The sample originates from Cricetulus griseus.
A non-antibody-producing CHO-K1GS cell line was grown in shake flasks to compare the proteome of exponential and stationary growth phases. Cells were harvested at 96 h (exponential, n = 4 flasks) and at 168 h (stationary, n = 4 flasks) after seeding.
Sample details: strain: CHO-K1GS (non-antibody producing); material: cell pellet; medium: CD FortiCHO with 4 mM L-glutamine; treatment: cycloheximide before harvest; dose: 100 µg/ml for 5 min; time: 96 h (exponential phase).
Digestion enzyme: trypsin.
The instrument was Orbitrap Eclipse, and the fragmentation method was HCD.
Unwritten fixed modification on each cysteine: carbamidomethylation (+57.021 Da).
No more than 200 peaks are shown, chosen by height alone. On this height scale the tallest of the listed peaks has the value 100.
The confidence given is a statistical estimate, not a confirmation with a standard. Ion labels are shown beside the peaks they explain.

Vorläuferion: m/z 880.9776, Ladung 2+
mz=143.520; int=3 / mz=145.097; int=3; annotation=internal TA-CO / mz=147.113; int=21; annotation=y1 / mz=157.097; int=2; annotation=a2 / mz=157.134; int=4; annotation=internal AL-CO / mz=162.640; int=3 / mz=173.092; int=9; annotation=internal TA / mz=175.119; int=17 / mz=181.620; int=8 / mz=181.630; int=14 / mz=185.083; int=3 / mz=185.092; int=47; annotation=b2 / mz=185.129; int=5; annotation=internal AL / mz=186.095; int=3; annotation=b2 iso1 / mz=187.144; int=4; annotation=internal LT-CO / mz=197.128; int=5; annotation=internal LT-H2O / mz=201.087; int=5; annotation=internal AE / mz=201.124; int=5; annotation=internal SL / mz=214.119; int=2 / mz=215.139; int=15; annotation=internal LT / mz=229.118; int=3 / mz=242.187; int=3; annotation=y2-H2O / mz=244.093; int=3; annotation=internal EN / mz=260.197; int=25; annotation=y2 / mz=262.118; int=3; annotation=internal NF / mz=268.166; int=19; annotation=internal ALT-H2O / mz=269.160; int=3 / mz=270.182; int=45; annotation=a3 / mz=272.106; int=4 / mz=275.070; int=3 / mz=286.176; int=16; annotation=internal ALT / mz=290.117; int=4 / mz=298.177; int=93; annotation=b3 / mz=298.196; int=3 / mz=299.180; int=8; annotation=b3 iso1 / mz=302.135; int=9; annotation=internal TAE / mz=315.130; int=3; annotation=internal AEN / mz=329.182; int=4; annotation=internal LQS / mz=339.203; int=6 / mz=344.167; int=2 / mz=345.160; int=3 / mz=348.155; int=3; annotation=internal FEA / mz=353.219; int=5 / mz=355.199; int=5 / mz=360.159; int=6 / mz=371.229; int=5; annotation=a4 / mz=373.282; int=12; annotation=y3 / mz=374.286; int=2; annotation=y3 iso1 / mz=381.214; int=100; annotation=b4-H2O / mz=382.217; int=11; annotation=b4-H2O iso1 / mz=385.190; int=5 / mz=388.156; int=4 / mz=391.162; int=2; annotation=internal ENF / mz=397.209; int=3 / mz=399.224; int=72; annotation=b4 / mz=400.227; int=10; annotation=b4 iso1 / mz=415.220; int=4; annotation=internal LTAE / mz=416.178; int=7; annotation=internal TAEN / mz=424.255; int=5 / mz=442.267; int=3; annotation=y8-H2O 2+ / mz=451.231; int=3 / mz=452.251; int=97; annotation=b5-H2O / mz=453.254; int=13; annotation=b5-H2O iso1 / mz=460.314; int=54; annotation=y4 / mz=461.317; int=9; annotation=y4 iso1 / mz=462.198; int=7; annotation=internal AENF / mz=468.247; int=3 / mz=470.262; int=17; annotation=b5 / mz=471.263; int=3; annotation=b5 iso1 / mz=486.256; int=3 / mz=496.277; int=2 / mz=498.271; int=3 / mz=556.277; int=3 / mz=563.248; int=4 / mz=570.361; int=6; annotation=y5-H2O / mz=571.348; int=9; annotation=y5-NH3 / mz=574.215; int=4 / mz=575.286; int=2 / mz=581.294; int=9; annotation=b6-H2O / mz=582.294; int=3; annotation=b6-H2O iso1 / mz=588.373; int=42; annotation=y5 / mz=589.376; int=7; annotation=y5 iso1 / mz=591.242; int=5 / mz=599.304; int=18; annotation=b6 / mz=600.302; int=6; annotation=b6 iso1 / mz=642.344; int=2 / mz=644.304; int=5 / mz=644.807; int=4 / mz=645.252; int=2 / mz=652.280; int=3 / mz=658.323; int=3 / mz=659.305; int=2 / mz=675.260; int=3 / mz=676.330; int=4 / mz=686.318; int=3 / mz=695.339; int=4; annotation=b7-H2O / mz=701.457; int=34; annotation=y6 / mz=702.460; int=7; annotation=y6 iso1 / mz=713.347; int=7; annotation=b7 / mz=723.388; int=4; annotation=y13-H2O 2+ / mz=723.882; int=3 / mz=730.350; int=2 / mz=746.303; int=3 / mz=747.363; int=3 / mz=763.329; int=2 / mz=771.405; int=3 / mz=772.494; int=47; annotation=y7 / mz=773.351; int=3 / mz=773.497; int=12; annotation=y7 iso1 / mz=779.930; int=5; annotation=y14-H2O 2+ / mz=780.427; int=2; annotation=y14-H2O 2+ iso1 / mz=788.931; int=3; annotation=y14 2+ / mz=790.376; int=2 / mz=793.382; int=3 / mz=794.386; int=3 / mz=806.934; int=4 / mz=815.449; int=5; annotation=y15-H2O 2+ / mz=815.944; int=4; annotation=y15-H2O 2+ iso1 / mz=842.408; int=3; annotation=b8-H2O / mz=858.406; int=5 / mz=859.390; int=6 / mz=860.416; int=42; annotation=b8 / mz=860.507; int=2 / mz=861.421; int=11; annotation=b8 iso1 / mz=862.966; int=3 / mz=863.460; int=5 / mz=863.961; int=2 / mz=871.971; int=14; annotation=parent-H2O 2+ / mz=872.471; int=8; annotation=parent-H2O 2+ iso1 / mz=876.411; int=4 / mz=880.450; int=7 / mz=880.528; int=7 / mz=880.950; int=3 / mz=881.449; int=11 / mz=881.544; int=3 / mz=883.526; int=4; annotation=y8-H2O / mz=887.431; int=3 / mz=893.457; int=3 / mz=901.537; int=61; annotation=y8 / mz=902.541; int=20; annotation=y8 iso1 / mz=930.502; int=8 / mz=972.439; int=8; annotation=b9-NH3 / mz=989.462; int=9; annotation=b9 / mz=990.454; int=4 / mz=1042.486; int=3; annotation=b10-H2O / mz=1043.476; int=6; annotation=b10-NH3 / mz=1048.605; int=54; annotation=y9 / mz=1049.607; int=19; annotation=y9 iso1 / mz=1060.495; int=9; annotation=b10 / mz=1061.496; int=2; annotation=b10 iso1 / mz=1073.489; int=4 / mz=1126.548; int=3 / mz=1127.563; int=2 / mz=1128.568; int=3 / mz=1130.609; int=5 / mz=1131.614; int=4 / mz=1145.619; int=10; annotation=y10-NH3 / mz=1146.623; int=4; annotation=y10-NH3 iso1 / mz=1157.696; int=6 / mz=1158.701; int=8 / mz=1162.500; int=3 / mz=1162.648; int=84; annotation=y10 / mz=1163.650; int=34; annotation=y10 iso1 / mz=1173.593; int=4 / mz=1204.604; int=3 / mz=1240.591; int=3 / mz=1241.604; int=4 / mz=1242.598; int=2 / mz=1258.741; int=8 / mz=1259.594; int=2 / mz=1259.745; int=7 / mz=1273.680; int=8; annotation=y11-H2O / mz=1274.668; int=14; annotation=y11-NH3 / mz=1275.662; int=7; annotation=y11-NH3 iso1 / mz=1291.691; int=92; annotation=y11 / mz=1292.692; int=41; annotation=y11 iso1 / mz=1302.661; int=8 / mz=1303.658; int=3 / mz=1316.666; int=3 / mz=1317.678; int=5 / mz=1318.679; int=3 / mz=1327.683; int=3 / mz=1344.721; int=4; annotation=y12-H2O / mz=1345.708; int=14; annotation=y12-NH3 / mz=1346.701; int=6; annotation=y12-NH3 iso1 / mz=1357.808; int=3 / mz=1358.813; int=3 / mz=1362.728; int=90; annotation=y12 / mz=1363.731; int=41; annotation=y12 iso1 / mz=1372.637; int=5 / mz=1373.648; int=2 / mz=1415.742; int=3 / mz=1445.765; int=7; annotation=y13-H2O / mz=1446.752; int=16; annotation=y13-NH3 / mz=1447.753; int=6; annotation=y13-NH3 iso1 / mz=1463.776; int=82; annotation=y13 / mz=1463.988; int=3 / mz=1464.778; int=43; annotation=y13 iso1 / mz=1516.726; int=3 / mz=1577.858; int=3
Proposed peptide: (+42.01)-AALTAENFEALQSLLK
Reliability: 99%
Modifications: acetylation on the N-terminus
Chemical formula: C79H129N19O26
Theoretical neutral mass: 1759.9356 Da
Mass error: +2.9 ppm
Measured neutral mass: 1759.941 Da
Order not fixed by the main ion series: A1-A2